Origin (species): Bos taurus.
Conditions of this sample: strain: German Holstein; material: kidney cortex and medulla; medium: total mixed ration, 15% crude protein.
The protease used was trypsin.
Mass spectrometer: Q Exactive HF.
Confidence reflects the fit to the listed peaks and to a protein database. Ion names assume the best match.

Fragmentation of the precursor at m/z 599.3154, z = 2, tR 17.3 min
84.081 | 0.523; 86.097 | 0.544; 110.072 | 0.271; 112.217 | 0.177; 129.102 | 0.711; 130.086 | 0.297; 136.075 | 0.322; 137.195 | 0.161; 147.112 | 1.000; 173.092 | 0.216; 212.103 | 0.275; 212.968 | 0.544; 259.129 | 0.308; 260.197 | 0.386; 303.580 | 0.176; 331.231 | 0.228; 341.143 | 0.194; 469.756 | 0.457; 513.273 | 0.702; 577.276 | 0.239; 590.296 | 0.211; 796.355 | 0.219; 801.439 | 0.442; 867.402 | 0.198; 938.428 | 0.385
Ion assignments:
84.081: imm. K-NH3
86.097: imm. L/I
110.072: imm. H
129.102: y1-H2O+
130.086: y1-NH3+
147.112: y1+
173.092: b2+
260.197: y2+
331.231: y3+
469.756: y9++
513.273: y10++
796.355: b8+
801.439: y8+
867.402: b9+
938.428: b10+
Sequence: TASHEQAAAALK
Conf.: high
Next best: none in contention
Error: +1.1 ppm
Matched intensity: 72%
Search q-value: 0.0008
From protein: Disks large homolog 1 (DLG1, A0A3Q1MC76)
Protein positions: 522-533
Measured neutral mass: 1196.616 Da